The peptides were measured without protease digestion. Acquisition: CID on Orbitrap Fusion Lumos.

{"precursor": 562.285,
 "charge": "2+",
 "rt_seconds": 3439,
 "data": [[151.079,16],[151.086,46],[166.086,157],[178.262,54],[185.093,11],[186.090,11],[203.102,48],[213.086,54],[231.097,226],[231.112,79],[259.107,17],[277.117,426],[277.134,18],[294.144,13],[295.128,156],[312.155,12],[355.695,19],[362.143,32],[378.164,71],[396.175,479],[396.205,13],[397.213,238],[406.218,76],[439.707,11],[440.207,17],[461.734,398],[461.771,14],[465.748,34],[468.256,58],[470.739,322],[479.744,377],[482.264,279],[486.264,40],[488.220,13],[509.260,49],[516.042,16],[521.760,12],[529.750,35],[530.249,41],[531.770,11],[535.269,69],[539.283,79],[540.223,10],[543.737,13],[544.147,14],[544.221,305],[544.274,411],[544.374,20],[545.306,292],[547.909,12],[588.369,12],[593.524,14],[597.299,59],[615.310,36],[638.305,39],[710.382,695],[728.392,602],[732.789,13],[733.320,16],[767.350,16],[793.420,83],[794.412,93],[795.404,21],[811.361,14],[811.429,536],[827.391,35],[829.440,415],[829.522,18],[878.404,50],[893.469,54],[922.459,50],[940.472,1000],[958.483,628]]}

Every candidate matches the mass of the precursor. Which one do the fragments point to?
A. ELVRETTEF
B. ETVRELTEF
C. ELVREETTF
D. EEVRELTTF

ETVRELTEF, option B. The counts of b and y ions that match are 7 for A, 13 for B, 3 for C and 3 for D.

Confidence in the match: 0.99
Ions assigned: 166.086 [y1], 295.128 [y2], 396.175 [y3], 509.260 [y4], 638.305 [y5], 893.469 [y7], 231.097 [b2], 486.264 [b4], 615.310 [b5], 728.392 [b6], 829.440 [b7], 958.483 [b8], 479.744 [b8^2+], 277.117 [y2-H2O], 378.164 [y3-H2O], 213.086 [b2-H2O], 312.155 [b3-H2O], 468.256 [b4-H2O], 597.299 [b5-H2O], 710.382 [b6-H2O], 355.695 [b6-H2O^2+], 811.429 [b7-H2O], 406.218 [b7-H2O^2+], 940.472 [b8-H2O], 470.739 [b8-H2O^2+], 203.102 [a2]